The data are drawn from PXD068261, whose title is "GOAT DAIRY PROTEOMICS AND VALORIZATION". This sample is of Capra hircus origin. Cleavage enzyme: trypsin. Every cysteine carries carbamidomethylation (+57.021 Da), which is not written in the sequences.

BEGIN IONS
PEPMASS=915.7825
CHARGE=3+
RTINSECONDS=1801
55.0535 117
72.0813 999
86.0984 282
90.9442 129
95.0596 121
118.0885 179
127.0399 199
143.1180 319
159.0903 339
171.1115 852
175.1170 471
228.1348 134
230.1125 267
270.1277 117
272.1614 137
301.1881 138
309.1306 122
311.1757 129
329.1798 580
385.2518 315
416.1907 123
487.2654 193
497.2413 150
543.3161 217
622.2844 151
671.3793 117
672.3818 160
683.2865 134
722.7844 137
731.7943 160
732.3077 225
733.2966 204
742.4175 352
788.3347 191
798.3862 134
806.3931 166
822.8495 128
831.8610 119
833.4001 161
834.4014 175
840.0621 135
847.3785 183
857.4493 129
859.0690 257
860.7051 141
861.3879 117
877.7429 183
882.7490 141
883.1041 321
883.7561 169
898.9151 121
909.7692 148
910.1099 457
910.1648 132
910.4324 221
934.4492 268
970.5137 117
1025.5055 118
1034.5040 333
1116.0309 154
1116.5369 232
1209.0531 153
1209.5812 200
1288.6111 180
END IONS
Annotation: 72.08 (Imm-V), 171.11 (b2+), 329.18 (b4+), 175.12 (y1+), 910.11 (parent-NH3+++), 742.42 (y7+), 159.09 (Imm-W), 1034.50 (y20++), 143.12 (a2+), 385.25 (y3+), 86.10 (Imm-L/I), 934.45 (y18++), 230.11 (int. AGT), 859.07 (y24+++), 1116.54 (y21++ 13C), 543.32 (y5+), 833.40 (y16++), 1116.03 (y21++), 1209.05 (y22++), 497.24 (b5-H2O+), 909.77 (parent-H2O+++), 882.75 (y25+++), 272.16 (y5++), 840.06 (y23+++), 228.13 (b3+), 311.18 (b4-H2O+), 857.45 (y8+), 416.19 (int. AGTW), 898.92 (y17++), 1025.51 (y20-H2O++), 671.38 (y6+), 970.51 (y9+)
Potential peptides:
1. VAGTWYSLAMAASDISLLDAQSAPLR + a calcium ion in place of two protons (+37.947 Da) (site open), probability 0.90
Neutral mass: 2744.326 Da